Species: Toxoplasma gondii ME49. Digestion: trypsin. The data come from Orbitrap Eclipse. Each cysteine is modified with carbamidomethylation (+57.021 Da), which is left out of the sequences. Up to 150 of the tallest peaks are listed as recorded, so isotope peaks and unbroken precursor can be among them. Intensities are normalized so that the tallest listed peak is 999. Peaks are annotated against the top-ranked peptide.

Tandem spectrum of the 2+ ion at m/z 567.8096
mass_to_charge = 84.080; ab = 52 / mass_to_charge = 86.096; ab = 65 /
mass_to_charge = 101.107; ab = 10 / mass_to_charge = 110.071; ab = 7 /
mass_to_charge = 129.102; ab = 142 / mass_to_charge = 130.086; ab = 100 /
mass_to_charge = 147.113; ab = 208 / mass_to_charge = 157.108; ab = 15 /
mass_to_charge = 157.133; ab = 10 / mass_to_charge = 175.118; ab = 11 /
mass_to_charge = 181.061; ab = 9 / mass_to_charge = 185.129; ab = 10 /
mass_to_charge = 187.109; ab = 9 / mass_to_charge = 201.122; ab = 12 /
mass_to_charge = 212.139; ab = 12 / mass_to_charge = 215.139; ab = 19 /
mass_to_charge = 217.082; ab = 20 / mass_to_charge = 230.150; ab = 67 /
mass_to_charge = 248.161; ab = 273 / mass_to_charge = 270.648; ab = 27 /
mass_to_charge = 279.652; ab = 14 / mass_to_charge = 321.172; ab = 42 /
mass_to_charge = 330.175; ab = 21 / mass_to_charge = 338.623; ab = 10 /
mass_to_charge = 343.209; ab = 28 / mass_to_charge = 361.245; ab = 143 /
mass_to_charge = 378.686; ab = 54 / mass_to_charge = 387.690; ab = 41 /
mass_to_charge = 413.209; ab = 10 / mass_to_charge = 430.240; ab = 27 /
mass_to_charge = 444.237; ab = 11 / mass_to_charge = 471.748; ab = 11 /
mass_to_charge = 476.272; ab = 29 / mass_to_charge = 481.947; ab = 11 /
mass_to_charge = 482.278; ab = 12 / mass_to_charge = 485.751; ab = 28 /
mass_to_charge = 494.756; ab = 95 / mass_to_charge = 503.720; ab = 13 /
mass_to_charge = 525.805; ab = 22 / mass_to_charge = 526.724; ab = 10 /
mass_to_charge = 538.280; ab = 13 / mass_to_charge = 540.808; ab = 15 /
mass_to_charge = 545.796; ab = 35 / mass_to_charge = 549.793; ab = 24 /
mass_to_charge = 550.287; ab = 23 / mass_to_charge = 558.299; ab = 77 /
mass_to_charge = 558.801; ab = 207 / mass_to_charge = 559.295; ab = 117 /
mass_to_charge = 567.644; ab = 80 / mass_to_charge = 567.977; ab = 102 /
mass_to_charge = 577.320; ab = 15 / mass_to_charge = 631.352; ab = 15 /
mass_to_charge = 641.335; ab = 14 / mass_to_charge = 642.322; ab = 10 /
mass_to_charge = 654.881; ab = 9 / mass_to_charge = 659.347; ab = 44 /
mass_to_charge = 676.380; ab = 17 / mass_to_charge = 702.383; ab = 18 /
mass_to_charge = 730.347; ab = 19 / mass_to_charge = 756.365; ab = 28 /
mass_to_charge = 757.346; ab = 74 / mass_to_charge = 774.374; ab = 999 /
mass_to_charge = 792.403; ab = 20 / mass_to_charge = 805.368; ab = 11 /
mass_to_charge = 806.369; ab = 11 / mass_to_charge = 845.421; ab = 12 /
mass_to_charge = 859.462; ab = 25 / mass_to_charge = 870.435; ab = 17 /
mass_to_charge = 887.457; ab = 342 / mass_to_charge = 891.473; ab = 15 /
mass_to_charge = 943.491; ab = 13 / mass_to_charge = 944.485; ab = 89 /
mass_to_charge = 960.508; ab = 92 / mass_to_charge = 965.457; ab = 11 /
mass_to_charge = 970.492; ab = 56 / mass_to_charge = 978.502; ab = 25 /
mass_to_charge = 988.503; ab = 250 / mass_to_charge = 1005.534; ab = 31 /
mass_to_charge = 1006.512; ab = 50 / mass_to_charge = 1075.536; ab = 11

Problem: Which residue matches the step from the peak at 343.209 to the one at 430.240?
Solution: The spacing of 87.031 matches serine (S), whose residue mass is 87.032.

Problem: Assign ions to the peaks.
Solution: 147.113 (y1), 248.161 (y2), 361.245 (y3), 476.272 (y4), 577.320 (y5), 792.403 (y7), 891.473 (y8), 978.502 (y9), 343.209 (b3), 430.240 (b4), 558.299 (b5), 279.652 (b5^2+), 659.347 (b6), 330.175 (b6^2+), 774.374 (b7), 387.690 (b7^2+), 887.457 (b8), 444.237 (b8^2+), 988.503 (b9), 494.756 (b9^2+), 129.102 (y1-18), 130.086 (y1-17), 230.150 (y2-18), 960.508 (y9-18), 413.209 (b4-17), 270.648 (b5-18^2+), 641.335 (b6-18), 642.322 (b6-17), 321.172 (b6-18^2+), 756.365 (b7-18), 757.346 (b7-17), 378.686 (b7-18^2+), 870.435 (b8-17), 970.492 (b9-18), 485.751 (b9-18^2+), 631.352 (a6), 859.462 (a8), 558.801 (parent-18^2+), 559.295 (parent-17^2+), 187.109 (int(SV)), 215.139 (int(LT)), 217.082 (int(TD)), 84.080 (imm(K-17)), 86.096 (imm(L/I)), 101.107 (imm(K))

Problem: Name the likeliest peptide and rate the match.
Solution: RSVSQTDLTK
P(correct): 99%

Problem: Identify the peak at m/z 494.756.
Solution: The peak at m/z 494.756 belongs to b9^2+, i.e. the first 9 residues (RSVSQTDLT), charge 2+.

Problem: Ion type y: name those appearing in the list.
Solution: y1, y2, y3, y4, y5, y7, y8 and y9.